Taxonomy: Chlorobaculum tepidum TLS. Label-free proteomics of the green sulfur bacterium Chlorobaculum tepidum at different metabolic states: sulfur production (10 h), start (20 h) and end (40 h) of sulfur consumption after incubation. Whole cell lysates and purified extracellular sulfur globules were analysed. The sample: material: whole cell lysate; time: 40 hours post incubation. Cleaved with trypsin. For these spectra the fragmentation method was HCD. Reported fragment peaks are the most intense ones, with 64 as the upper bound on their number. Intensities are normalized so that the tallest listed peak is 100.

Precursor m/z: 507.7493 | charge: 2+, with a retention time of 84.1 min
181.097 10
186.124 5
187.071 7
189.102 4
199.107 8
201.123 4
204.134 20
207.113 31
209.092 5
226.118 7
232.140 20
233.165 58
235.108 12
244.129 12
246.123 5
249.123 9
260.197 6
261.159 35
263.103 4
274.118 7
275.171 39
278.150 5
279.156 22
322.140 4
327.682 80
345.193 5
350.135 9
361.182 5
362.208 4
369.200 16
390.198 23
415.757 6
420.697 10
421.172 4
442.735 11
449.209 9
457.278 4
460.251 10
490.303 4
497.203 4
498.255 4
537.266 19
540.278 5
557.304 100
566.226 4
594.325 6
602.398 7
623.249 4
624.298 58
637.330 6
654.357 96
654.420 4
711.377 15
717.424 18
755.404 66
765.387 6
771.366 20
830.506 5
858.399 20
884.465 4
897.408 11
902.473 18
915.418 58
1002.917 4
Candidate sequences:
* VGSFSFDAGK (prob. 99%)
Molecular formula: C46H67N11O15
Precursor mass error: +2.2 ppm
Share of listed intensity explained: 30%
Source protein: DegT/DnrJ/EryC1/StrS family protein (CT1151, Q8KDA3)
Residues whose order the peaks leave open: G9-K10
Fragment ions:
y6: 624.298
y9: 915.418
y3: 275.171
y4: 390.198
y8: 858.399
y2: 204.134
y7: 771.366
y5: 537.266
b3: 244.129
y9-H2O: 897.408
y8-H2O^2+: 420.697
int(SFD): 350.135
y9-H2O^2+: 449.209
b3-H2O: 226.118
y2-H2O: 186.124
int(SFDA): 421.172
int(SFS): 322.140
int(FSFD): 497.203
Probable second peptide in the scan: IFTPPVEGR [z=2] - y2 232.140, b2 261.159, y3 361.182, b3 362.208, y4 460.251, y5 557.304, y6 654.357, y7 755.404, y8 902.473